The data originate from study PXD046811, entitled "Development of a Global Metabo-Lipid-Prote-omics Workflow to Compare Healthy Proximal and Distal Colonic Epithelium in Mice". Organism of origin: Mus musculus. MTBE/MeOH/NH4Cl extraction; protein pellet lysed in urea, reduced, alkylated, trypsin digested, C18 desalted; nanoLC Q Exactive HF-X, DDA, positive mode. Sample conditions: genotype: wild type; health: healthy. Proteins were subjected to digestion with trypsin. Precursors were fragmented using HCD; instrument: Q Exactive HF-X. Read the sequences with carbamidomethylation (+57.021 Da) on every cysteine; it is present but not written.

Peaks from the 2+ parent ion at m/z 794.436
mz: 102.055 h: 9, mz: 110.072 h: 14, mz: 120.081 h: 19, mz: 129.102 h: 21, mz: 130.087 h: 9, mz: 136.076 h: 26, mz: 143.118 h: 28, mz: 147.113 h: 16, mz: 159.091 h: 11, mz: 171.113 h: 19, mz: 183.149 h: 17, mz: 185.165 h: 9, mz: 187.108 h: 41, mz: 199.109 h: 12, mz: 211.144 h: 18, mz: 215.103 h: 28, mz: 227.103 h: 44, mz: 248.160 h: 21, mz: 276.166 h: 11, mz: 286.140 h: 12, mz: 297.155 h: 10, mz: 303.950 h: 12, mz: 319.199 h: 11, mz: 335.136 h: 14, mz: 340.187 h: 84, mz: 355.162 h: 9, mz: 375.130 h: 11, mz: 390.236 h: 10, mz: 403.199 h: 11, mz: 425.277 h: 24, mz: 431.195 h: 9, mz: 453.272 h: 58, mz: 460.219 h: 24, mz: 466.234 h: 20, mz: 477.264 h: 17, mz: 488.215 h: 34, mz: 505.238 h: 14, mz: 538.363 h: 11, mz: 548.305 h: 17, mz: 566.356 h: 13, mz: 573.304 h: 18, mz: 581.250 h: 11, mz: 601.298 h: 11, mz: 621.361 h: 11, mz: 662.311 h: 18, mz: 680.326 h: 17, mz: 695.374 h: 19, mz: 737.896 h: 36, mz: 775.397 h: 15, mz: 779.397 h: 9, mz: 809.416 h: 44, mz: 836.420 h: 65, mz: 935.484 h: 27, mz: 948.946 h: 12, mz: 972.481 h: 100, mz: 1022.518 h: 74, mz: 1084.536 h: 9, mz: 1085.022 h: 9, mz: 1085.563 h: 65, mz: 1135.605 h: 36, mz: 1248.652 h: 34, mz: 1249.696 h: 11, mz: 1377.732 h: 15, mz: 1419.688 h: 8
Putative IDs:
1. IPELLSVGVVDSMTK	confident, 99%
Calculated mass: 1586.8589 Da
Matched intensity: 41%
Backbone bonds with an ion: 12 of 14
Protein match: Leukocyte elastase inhibitor A (Serpinb1a, Q9D154)
Position in protein: 144-158
Taxon: Mus musculus
Measured neutral mass: 1586.857 Da
Order not fixed by the main ion series: V10-D11, S12-M13
Ions assigned:
340.187	b3
1022.518	y10
836.420	y8
453.272	b4
737.896	y14²⁺
1135.605	y11
935.484	y9
425.277	a4
129.102	y1-H2O
248.160	y2
466.234	y4
211.144	b2
183.149	a2
680.326	y6
147.113	y1
1377.732	y13
566.356	b5
538.363	a5
779.397	y7
130.087	y1-NH3
102.055	immonium E